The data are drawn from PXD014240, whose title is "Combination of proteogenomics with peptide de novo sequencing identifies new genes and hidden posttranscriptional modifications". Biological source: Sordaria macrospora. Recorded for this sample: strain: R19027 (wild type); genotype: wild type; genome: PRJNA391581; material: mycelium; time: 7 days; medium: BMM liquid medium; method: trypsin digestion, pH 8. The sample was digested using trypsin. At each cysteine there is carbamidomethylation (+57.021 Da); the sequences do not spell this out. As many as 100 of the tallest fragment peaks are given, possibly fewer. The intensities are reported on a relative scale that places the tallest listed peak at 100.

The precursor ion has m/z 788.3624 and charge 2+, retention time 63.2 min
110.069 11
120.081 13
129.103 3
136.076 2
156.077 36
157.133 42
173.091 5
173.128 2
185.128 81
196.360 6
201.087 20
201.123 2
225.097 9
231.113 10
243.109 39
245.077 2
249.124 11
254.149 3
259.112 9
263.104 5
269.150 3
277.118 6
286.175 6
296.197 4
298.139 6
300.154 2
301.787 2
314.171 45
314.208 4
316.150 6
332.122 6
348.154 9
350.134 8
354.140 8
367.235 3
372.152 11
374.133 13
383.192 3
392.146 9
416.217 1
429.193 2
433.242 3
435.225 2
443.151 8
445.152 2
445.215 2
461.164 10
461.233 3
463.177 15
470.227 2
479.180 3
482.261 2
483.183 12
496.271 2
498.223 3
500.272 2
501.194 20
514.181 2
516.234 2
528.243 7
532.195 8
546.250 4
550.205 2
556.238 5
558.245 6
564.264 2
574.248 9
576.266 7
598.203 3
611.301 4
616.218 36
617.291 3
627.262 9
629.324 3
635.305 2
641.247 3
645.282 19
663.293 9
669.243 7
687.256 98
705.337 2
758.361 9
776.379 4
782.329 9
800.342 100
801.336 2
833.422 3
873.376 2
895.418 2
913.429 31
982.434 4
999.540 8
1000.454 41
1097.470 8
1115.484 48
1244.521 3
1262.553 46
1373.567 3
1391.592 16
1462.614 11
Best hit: IAEFDSIIADEESH
Probability: 99%
Alternative assignments: n/a
Modifications: none; Elemental formula: C68H102N16O27; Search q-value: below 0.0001; Protein match: Uncharacterized protein (SMACR_00075, A0A8S8ZJZ7); Position in protein: 418-431; Order not fixed by the main ion series: none
Peak annotations: y7+ = 800.342, y6+ = 687.256, b2+ = 185.128, y10+ = 1115.484, y11+ = 1262.553, b3+ = 314.171, a2+ = 157.133, y9+ = 1000.454, y2+ = 243.109, y5+ = 616.218, y1+ = 156.077, y8+ = 913.429, y4+ = 501.194, AE internal = 201.087, b6-H2O+ = 645.282, y12+ = 1391.592, EFD-H2O internal = 374.133, Imm-F = 120.081, y4-H2O+ = 483.183, y3+ = 372.152, y13+ = 1462.614, EF-CO internal = 249.124, Imm-H = 110.069, EFD internal = 392.146, b7-H2O+ = 758.361, y7-H2O+ = 782.329, b6+ = 663.293, AEF internal = 348.154, y2-H2O+ = 225.097, y3-H2O+ = 354.140, FDS internal = 350.134, y10-H2O+ = 1097.470, y6-H2O+ = 669.243, b5+ = 576.266, y10++ = 558.245, FDS-H2O internal = 332.122, DSI-H2O internal = 298.139, EF internal = 277.118, a3+ = 286.175, DSI internal = 316.150, FD internal = 263.104, AE-CO internal = 173.091, SII internal = 314.208, y9-H2O+ = 982.434, b7+ = 776.379, SII-H2O internal = 296.197, EFDS internal = 479.180, y12-H2O+ = 1373.567, a4+ = 433.242, b4+ = 461.233, y5-H2O+ = 598.203, IAD internal = 300.154, DE internal = 245.077, SI-CO internal = 173.128, SI internal = 201.123, a6+ = 635.305, y8-H2O+ = 895.418